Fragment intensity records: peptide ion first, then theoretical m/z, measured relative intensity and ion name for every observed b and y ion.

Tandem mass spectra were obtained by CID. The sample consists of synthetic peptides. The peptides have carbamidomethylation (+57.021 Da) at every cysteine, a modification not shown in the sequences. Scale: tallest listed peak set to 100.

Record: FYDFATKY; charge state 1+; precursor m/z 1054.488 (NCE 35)
310.176: 4 = y2,
311.139: 3 = b2,
411.224: 22 = y3,
426.166: 49 = b3,
482.261: 21 = y4,
573.234: 11 = b4,
629.329: 60 = y5,
644.271: 55 = b5,
744.356: 26 = y6,
745.319: 100 = b6,
873.414: 78 = b7,
907.420: 4 = y7

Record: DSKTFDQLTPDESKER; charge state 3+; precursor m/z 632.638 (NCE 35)
216.632: 2 = y3(2+),
304.162: 2 = y2,
324.669: 2 = y5(2+),
331.161: 2 = b3,
382.183: 2 = y6(2+),
411.685: 3 = b7(2+),
430.709: 60 = y7(2+),
432.257: 5 = y3,
468.227: 4 = b8(2+),
481.233: 18 = y8(2+),
518.751: 17 = b9(2+),
519.289: 18 = y4,
537.775: 2 = y9(2+),
579.277: 4 = b5,
601.804: 11 = y10(2+),
648.331: 9 = y5,
659.318: 6 = y11(2+),
689.312: 1 = b12(2+),
694.304: 14 = b6,
732.852: 9 = y12(2+),
763.358: 8 = y6,
783.376: 46 = y13(2+),
822.363: 41 = b7,
847.423: 6 = y14(2+),
860.411: 100 = y7,
861.397: 45 = b15(2+),
935.447: 10 = b8,
961.458: 14 = y8,
1036.495: 10 = b9,
1074.543: 1 = y9

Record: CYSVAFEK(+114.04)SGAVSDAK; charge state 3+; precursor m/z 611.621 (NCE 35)
218.150: 15 = y2,
260.142: 2 = y5(2+),
295.661: 27 = y6(2+),
324.101: 14 = b2,
333.177: 4 = y3,
367.688: 2 = y8(2+),
411.133: 10 = b3,
420.209: 19 = y4,
488.757: 25 = y9(2+),
510.202: 4 = b4,
519.277: 28 = y5,
550.247: 11 = b8(2+),
553.278: 16 = y10(2+),
581.239: 11 = b5,
590.314: 21 = y6,
593.763: 20 = b9(2+),
626.812: 18 = y11(2+),
647.336: 42 = y7,
657.793: 2 = b11(2+),
662.331: 43 = y12(2+),
707.327: 4 = b12(2+),
711.865: 20 = y13(2+),
728.307: 8 = b6,
734.368: 55 = y8,
750.843: 4 = b13(2+),
755.381: 100 = y14(2+),
808.357: 17 = b14(2+),
836.912: 5 = y15(2+),
843.875: 5 = b15(2+),
857.350: 7 = b7,
976.506: 4 = y9,
1099.488: 2 = b8,
1105.548: 2 = y10,
1186.520: 1 = b9

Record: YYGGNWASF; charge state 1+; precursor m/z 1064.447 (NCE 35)
441.177: 11 = b4,
510.235: 36 = y4,
555.220: 21 = b5,
624.278: 7 = y5,
681.299: 7 = y6,
738.321: 39 = y7,
741.299: 68 = b6,
812.336: 100 = b7,
899.368: 61 = b8,
901.384: 7 = y8

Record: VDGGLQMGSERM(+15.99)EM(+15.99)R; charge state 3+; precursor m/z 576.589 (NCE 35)
215.103: 6 = b2,
226.102: 2 = y3(2+),
442.230: 3 = b5,
485.708: 2 = y7(2+),
514.218: 14 = y8(2+),
570.288: 7 = b6,
579.739: 5 = y9(2+),
643.768: 52 = y10(2+),
700.310: 17 = y11(2+),
701.329: 2 = b7,
703.806: 1 = b13(2+),
728.821: 6 = y12(2+),
757.331: 100 = y13(2+),
758.350: 11 = b8,
777.323: 2 = b14(2+),
814.845: 44 = y14(2+)

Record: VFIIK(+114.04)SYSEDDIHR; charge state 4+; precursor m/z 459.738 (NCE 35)
213.135: 4 = y3(2+),
219.110: 12 = y5(3+),
247.144: 12 = b2,
270.648: 1 = y4(2+),
312.178: 2 = y2,
328.162: 1 = y5(2+),
345.489: 1 = y8(3+),
358.229: 2 = b5(2+),
360.228: 7 = b3,
374.500: 2 = y9(3+),
392.683: 2 = y6(2+),
436.199: 37 = y7(2+),
473.312: 4 = b4,
483.276: 1 = b7(2+),
492.907: 23 = y11(3+),
517.731: 6 = y8(2+),
530.602: 100 = y12(3+),
561.247: 18 = y9(2+),
579.625: 17 = y13(3+),
655.316: 1 = y5,
682.315: 6 = y10(2+),
706.341: 2 = b11(2+),
738.857: 2 = y11(2+)

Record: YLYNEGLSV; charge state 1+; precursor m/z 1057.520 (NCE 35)
504.266: 4 = y5,
554.261: 9 = b4,
618.309: 22 = y6,
683.304: 38 = b5,
740.325: 16 = b6,
781.373: 38 = y7,
853.409: 100 = b7,
894.457: 7 = y8,
940.441: 56 = b8

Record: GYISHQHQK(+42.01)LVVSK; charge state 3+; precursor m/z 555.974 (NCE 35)
221.092: 10 = b2,
234.145: 6 = y2,
333.213: 7 = y3,
334.176: 6 = b3,
412.196: 5 = b7(2+),
421.208: 5 = b4,
422.269: 10 = y7(2+),
432.282: 5 = y4,
476.225: 8 = b8(2+),
490.798: 9 = y8(2+),
545.366: 18 = y5,
561.278: 3 = b9(2+),
617.820: 18 = b10(2+),
623.357: 32 = y10(2+),
666.873: 100 = y11(2+),
667.354: 63 = b11(2+),
686.326: 3 = b6,
715.471: 10 = y6,
716.888: 17 = b12(2+),
723.415: 78 = y12(2+),
760.404: 6 = b13(2+),
804.946: 1 = y13(2+),
823.385: 13 = b7,
843.530: 9 = y7,
980.589: 3 = y8,
1108.647: 3 = y9

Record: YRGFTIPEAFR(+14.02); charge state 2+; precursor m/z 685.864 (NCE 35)
317.171: 4 = y5(2+),
320.172: 19 = b2,
336.203: 2 = y2,
377.193: 4 = b3,
407.240: 51 = y3,
418.227: 2 = b7(2+),
482.748: 3 = b8(2+),
518.267: 6 = b9(2+),
524.262: 3 = b4,
526.282: 2 = y9(2+),
536.283: 3 = y4,
591.801: 2 = b10(2+),
604.333: 8 = y10(2+),
625.309: 5 = b5,
633.336: 80 = y5,
738.393: 43 = b6,
746.420: 17 = y6,
835.446: 2 = b7,
847.467: 23 = y7,
964.489: 80 = b8,
994.536: 11 = y8,
1035.526: 26 = b9,
1051.557: 100 = y9,
1182.594: 48 = b10